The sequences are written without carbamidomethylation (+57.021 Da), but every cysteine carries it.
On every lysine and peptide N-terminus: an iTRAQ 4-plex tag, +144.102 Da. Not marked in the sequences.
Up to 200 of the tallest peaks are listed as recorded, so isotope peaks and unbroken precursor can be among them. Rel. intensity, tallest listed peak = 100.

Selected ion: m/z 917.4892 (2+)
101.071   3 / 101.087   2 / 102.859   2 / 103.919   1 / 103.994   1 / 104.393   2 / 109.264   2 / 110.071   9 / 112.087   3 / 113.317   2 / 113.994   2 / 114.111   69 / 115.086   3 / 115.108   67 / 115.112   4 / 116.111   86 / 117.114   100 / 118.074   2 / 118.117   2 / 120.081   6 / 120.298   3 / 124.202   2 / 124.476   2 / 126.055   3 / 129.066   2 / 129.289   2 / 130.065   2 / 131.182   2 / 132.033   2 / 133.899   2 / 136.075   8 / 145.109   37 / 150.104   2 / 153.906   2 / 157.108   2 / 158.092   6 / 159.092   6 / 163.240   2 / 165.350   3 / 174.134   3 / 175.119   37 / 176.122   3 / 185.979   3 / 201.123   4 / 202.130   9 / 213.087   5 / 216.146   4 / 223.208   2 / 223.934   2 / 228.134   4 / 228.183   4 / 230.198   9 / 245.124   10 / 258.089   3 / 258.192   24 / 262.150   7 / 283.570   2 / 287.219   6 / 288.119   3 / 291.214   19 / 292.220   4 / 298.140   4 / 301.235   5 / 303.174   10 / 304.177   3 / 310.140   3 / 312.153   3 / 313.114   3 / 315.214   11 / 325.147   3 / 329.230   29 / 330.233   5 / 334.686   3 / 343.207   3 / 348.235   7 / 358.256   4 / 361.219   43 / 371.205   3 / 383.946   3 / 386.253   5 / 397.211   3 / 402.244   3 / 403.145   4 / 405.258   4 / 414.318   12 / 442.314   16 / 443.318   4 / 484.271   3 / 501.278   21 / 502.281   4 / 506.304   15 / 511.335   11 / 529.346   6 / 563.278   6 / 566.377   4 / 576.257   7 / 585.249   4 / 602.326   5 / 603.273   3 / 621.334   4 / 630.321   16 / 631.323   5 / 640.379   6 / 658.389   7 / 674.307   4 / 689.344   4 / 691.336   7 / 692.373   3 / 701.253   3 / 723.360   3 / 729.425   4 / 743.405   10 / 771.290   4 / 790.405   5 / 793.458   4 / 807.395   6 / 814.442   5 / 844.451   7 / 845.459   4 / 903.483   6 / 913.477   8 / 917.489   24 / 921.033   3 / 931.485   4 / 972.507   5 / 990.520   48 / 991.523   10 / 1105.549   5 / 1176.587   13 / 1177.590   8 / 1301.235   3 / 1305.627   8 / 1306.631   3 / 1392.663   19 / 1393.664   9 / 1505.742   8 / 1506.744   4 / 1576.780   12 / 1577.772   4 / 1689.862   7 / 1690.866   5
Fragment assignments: y1 +R 175.119 | y2 +S 262.150 | y3 +V 361.219 | y5 +SD 563.278 | y6 +Q 691.336 | y7 +V 790.405 | y8 +L 903.483 | y9 +S 990.520 | y10 +D 1105.549 | y11 +A 1176.587 | y12 +E 1305.627 | y13 +S 1392.663 | y14 +L 1505.742 | y15 +A 1576.780 | b1 +L 258.192 | b2 +A 329.230 | b3 +L 442.314 | b4 +S 529.346 | b5 +E 658.389 | b6 +A 729.425 | b7 +D 844.451 | b8 +S 931.485 | y1-18 157.108 | y1-17 158.092 | y2-17 245.124 | y3-18 343.207 | y6-17 674.307 | y9-18 972.507 | b4-18 511.335 | b5-18 640.379 | b8-18 913.477 | a1 230.198 | a2 301.235 | a3 414.318 | precursor^2 917.489 | int. LS 201.123 | int. VQ 228.134 | int. SEA 288.119 | int. SEAD 403.145 | imm. Q 101.071 | imm. R-17 112.087 | tag ion 145.109 | tag reporter 114.111 | tag reporter 115.108 | tag reporter 115.112 | tag reporter 116.111 | tag reporter 117.114 | tag reporter+i 118.117 | y1+i 176.122 | b2+i 330.233 | b3+i 443.318 | b7+i 845.459 | y9+i 991.523 | y11+i 1177.590 | y12+i 1306.631 | y13+i 1393.664 | y14+i 1506.744 | y15+i 1577.772
Top candidate: LALSEADSLVQSDVSR
Reliability: confident
Modifications: only the fixed ones | Theoretical neutral mass: 1832.9602 Da | Matched intensity: 70% | Bonds covered: 14 of 15 | Stretches of unproven order: S12-D13

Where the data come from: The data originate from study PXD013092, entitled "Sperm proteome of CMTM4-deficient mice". Biological source: Mus musculus. Recorded for this sample: material: sperm; itraq mix: Cmtm4 knockout and wild type. Proteolysis: trypsin. Spectra from Q Exactive.